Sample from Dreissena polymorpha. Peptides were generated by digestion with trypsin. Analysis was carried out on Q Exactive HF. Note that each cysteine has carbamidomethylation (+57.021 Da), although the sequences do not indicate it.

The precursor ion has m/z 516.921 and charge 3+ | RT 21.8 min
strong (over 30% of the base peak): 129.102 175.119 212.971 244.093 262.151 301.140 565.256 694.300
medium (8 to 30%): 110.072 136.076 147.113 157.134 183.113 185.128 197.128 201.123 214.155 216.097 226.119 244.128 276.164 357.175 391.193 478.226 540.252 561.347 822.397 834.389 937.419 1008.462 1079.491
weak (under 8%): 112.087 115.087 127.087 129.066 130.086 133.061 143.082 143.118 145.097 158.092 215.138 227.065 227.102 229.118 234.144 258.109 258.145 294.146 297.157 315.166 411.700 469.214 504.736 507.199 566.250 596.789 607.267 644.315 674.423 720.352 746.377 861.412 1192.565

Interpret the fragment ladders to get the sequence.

The precursor appears at m/z 516.921 with charge 3+; its neutral mass is 1547.741 Da.

The y ions, taken from the C-terminus, build up from water plus a proton (19.018):
y1 175.119: +156.101 = R
y2 262.151: +87.032 = S
y3 391.193: +129.042 = E
y4 478.226: +87.033 = S
y5 565.256: +87.030 = S
y6 694.300: +129.044 = E
y7 822.397: +128.097 = K
y8 937.419: +115.022 = D
y9 1008.462: +71.043 = A
y10 1079.491: +71.029 = A
y11 1192.565: +113.074 = L/I
Intact peptide (MH+) less the final y ion: 356.18 = a gap that this step does not resolve

b ions, from the N-terminus, starting at a proton (1.007):
b2 229.118: +228.111 = a gap that could be D + L/I, or E + V, or M + P
b3 357.175: +128.057 = Q

Result: <gap 228.111>QLAADKESSESR, incomplete where a mass is shown. Each L may be isoleucine.

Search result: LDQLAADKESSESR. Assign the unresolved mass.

- LD: calculated 228.111, observed 228.111
Calculated mass 1547.743 Da; observed 1547.741 Da.

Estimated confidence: secure, 99%
Peak labels: {"112.087": "R-NH3 immonium", "115.087": "AA-CO internal", "143.082": "AA internal", "157.134": "LA-CO internal", "158.092": "y1-NH3+", "175.119": "y1+", "185.128": "LA internal", "201.123": "a2+", "216.097": "DQ-CO internal", "229.118": "b2+", "244.093": "DQ internal", "244.128": "DK internal", "258.109": "AAD internal", "258.145": "KE internal", "262.151": "y2+", "315.166": "ADK internal", "357.175": "b3+", "391.193": "y3+", "411.700": "y7++", "469.214": "y8++", "478.226": "y4+", "504.736": "y9++", "540.252": "y10++", "565.256": "y5+", "596.789": "y11++", "644.315": "b12++", "694.300": "y6+", "822.397": "y7+", "937.419": "y8+", "1008.462": "y9+", "1079.491": "y10+", "1192.565": "y11+"}